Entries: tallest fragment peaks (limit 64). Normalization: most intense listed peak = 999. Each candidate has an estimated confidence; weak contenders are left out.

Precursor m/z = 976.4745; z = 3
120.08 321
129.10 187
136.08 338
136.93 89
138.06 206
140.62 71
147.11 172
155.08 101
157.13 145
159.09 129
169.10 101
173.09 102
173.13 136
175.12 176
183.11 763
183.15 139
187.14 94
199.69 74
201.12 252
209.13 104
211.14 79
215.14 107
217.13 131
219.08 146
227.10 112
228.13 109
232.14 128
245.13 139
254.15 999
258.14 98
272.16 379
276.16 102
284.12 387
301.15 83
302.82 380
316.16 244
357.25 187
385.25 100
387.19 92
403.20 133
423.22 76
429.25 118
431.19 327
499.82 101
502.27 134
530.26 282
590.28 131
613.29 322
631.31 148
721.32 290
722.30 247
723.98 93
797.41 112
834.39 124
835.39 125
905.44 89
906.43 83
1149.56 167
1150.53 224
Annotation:
147.11	y1 +K
276.16	y2 +E
722.30	y6
835.39	y7 +I
906.43	y8 +A
1150.53	y10 +PF
201.12	b2 +VT
272.16	b3 +A
385.25	b4 +I
129.10	y1-H2O
258.14	y2-H2O
387.19	y3-H2O
183.11	b2-H2O
254.15	b3-H2O
797.41	b8-H2O
173.13	a2
357.25	a4
284.12	int PAD
316.16	int PFA
429.25	int PFAI
431.19	int PADF
530.26	int PADFV
631.31	int PADFVT
120.08	imm F
Shortlist:
  VTAIPADFVTIASTETC(cam)PFAIMAN(deam)EEK (0.15)
  VTAIPADFVTIASTETC(cam)PFAIMANEEK with an M+1 precursor (0.15)
Measured neutral mass: 2926.402 Da

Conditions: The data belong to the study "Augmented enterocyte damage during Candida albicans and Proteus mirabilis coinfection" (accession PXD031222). Organisms in this study: Candida albicans and Proteus mirabilis HI4320. The sample: strain: HI4320; medium: KBM cell culture medium; treatment: none (unconditioned medium); time: 5 h. Digested with trypsin. The measurements were made on Q Exactive HF.